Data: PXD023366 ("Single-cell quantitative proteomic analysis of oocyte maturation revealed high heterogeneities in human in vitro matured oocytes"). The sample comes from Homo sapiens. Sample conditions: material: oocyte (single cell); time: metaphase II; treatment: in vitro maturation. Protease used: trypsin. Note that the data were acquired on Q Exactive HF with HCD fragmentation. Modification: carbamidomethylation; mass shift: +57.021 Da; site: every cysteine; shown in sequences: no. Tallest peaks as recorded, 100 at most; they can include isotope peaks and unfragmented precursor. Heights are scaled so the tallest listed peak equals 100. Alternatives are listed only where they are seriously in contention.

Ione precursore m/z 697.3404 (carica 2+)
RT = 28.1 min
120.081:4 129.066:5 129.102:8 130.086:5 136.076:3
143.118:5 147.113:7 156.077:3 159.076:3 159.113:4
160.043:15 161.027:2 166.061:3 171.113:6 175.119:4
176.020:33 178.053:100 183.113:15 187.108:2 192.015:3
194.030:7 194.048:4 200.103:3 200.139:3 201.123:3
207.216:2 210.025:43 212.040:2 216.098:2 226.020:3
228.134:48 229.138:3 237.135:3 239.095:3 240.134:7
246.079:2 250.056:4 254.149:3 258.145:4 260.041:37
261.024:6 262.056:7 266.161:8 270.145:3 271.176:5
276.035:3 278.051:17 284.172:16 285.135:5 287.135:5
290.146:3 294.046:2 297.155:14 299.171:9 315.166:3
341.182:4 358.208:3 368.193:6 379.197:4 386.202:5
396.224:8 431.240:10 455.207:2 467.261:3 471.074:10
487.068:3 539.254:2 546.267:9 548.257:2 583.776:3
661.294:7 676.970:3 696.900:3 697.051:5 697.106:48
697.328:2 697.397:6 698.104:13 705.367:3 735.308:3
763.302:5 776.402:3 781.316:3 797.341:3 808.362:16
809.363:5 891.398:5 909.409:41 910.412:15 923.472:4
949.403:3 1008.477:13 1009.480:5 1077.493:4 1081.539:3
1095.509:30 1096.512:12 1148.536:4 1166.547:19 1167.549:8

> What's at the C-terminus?
The residue is lysine (K).

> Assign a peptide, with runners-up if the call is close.
GAVASVTFDDFHK
P(correct): 0.99
Other contenders: none

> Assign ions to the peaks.
120.081 → immonium F
129.066 → b2+
129.102 → y1-H2O+
130.086 → y1-NH3+
147.113 → y1+
200.139 → a3+
228.134 → b3+
229.138 → b3+ isotope
240.134 → internal-VAS-H2O
258.145 → internal-VAS
266.161 → y2-H2O+
271.176 → a4+
284.172 → y2+
299.171 → b4+
358.208 → a5+
368.193 → b5-H2O+
386.202 → b5+
431.240 → y3+
455.207 → y7++
467.261 → b6-H2O+
539.254 → y9-H2O++
546.267 → y4+
548.257 → y9++
583.776 → y10++
661.294 → y5+
808.362 → y6+
809.363 → y6+ isotope
891.398 → y7-H2O+
909.409 → y7+
910.412 → y7+ isotope
1008.477 → y8+
1009.480 → y8+ isotope
1077.493 → y9-H2O+
1095.509 → y9+
1096.512 → y9+ isotope
1148.536 → y10-H2O+
1166.547 → y10+
1167.549 → y10+ isotope

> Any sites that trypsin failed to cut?
Zero missed sites.

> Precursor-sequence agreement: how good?
Calc. m/z 697.3410, error -0.8 ppm.

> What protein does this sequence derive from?
Major vault protein (MVP, Q14764), residues 581 to 593.